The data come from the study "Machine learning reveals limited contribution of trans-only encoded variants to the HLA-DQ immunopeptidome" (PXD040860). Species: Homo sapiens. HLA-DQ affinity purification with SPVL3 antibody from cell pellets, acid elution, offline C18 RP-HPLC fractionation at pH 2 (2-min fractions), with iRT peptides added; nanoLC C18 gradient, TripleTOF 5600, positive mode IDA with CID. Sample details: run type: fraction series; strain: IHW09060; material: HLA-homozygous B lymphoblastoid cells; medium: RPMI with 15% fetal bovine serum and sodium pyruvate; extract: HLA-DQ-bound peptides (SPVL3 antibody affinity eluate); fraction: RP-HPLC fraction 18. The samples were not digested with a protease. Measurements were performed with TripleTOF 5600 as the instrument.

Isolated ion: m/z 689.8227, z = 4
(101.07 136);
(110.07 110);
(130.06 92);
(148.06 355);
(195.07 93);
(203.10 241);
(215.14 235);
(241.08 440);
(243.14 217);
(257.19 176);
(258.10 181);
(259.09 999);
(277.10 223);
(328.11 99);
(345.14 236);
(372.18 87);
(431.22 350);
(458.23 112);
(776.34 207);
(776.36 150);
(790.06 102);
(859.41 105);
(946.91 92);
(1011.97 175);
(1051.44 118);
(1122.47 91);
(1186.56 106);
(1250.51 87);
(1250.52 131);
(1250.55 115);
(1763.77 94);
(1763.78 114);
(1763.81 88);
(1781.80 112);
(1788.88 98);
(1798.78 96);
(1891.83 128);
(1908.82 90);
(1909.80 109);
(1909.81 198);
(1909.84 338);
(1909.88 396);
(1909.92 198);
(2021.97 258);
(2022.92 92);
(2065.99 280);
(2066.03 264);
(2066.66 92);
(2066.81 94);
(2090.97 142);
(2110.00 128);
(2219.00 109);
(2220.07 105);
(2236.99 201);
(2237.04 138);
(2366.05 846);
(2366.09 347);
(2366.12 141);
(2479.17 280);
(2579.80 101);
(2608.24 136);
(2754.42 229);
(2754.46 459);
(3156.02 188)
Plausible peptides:
- LESHHGDQM(ox)AQKSQSTQISQELEE (prob. 0.90)
Modifications: oxidation on M9; Monoisotopic mass: 2755.2355 Da; Precursor error: +9.5 ppm; Explained intensity: 40%; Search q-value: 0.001; Source protein: Low affinity immunoglobulin epsilon Fc receptor (FCER2, P06734); Observed mass: 2755.262 Da; Order not shown by the fragments: L1-E2, S3-D7, Q8-M9, K12-T16, Q20-L22
Ions assigned: 148.06 y1 | 277.10 y2 | 243.14 b2 | 776.34 b7 | 1051.44 b9 | 1122.47 b10 | 1250.52 b11 | 1781.80 b16 | 1909.84 b17 | 2022.92 b18 | 1011.97 b18^2 | 2110.00 b19 | 259.09 y2-18 | 372.18 y3-18 | 1788.88 y16-64 | 1763.78 b16-18 | 1891.83 b17-18 | 946.91 b17-17^2 | 2220.07 b20-18 | 215.14 a2 | 345.14 internal SQE | 431.22 internal KSQS | 458.23 internal ISQE | 101.07 Q immonium | 110.07 H immonium